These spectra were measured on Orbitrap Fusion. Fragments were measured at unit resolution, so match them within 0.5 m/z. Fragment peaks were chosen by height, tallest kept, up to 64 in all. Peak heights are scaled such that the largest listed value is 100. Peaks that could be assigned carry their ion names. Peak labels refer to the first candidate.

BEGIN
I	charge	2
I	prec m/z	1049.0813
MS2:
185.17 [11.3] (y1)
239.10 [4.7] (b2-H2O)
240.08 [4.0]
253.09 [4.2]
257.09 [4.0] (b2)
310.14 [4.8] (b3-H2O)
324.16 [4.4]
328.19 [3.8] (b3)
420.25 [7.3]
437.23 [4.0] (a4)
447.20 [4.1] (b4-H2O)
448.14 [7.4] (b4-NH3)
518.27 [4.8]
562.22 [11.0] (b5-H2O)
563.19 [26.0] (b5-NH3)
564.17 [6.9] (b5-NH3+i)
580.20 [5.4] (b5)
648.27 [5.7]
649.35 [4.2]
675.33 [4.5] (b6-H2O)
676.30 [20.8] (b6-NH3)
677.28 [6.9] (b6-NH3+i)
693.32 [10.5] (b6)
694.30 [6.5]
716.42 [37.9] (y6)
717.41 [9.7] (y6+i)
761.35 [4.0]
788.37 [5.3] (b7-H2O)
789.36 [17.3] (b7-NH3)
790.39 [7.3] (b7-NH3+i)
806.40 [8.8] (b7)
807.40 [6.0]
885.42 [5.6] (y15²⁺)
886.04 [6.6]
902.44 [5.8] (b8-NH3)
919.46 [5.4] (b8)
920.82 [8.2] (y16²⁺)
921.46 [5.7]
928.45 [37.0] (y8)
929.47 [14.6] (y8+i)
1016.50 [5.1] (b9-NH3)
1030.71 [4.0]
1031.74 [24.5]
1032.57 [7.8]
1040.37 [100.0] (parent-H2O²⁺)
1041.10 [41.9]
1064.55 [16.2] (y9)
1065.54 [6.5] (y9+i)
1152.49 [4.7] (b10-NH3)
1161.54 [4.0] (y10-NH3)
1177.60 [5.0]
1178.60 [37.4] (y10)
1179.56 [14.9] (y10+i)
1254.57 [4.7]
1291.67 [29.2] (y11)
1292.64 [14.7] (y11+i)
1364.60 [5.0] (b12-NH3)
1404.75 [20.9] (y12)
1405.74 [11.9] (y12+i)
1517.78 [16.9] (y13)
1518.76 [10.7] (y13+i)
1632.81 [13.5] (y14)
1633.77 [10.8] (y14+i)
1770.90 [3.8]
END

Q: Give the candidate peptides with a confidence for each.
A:
  QQAHDLLINK[Label:13C(6)15N(2)]PDGTFLLR[Label:13C(6)15N(4)] | 99%

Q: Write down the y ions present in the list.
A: y1, y6, y8, y9, y10, y11, y12, y13, y14, y15 and y16.

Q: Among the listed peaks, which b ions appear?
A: b2, b3, b5, b6, b7 and b8.

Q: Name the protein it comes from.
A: Signal transducer and activator of transcription 5A (STAT5A, P42229), residues 601 to 618; number of other genes with the same peptide: 1.

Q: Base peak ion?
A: The signal at m/z 1040.37 corresponds to parent-H2O²⁺, namely the whole peptide after loss of water.